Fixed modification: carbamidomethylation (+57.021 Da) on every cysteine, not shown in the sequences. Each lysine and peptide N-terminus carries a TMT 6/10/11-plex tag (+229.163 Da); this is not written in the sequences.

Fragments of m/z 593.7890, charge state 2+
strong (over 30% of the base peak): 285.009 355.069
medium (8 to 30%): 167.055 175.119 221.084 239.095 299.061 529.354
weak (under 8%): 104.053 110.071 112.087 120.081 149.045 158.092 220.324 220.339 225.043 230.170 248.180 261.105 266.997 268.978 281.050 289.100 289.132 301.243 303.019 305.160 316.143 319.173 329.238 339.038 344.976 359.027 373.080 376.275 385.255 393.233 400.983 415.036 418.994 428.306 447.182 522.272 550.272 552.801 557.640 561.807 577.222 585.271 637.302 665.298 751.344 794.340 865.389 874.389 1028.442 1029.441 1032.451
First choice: YEDNNFR (0.85)
Formula: C49[13C]4H76N13[15N]O17; Monoisotopic mass: 1185.5617 Da; Explained intensity: 14%; Backbone bonds with an ion: 6 of 6; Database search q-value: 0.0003; Protein: Uncharacterized protein (DQK91_06875, A0A6P1ZLS8); Taxon: Oceanidesulfovibrio marinus; Neutral mass: 1185.563 Da; Peptide ends: one end was not made by the enzyme; Residues the ladder does not order: none
Peak labels: 112.087: imm. R-NH3, 120.081: imm. F, 158.092: y1-NH3+, 175.119: y1+, 230.170: intact tag, 305.160: y2-NH3+, 393.233: b1+, 522.272: b2+, 550.272: y4+, 585.271: p-NH3++, 637.302: b3+, 665.298: y5+, 751.344: b4+, 794.340: y6+, 865.389: b5+

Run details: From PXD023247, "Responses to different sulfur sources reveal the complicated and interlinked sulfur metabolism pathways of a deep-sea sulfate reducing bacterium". This sample is of Oceanidesulfovibrio marinus origin. Sample details: run type: fraction series; strain: CS1; material: cells. Digested with trypsin. The instrument was Q Exactive Plus, and the fragmentation method was HCD.